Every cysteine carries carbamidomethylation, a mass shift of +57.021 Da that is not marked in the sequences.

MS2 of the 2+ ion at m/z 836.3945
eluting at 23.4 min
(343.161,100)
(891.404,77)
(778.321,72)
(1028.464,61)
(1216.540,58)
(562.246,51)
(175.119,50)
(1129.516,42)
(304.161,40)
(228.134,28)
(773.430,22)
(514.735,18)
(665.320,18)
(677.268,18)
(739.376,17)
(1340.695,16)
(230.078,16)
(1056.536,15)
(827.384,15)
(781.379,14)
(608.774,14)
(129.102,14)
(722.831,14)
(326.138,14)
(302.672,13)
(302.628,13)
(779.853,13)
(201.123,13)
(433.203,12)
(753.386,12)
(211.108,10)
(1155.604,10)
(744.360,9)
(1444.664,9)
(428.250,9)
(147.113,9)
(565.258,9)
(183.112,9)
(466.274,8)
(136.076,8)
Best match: LNDLSTHLTDEEER [confident]
Theoretical neutral mass: 1670.7748 Da
Precursor error: -0.2 ppm
Explained intensity: 83%
Cleavages seen: 13 of 13
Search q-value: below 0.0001
Measured neutral mass: 1670.774 Da
Stretches of unproven order: none
Identified fragments: [(175.12, "y1"), (304.16, "y2"), (433.20, "y3"), (562.25, "y4"), (677.27, "y5"), (778.32, "y6"), (891.40, "y7"), (1028.46, "y8"), (514.74, "y8^2+"), (1129.52, "y9"), (565.26, "y9^2+"), (1216.54, "y10"), (608.77, "y10^2+"), (665.32, "y11^2+"), (1444.66, "y12"), (722.83, "y12^2+"), (779.85, "y13^2+"), (228.13, "b2"), (343.16, "b3"), (781.38, "b7"), (211.11, "b2-NH3"), (326.14, "b3-NH3"), (753.39, "a7"), (827.38, "precursor-H2O^2+"), (183.11, "int LS-H2O"), (201.12, "int LS"), (230.08, "int ND")]

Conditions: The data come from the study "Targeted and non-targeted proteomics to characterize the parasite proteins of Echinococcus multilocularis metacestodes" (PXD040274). Biological source: Echinococcus multilocularis. Sample conditions: material: metacestode vesicle tissue; method: nanoLC C18, Q Exactive, data-dependent label-free. Digestion: trypsin. Method used for fragmentation: HCD.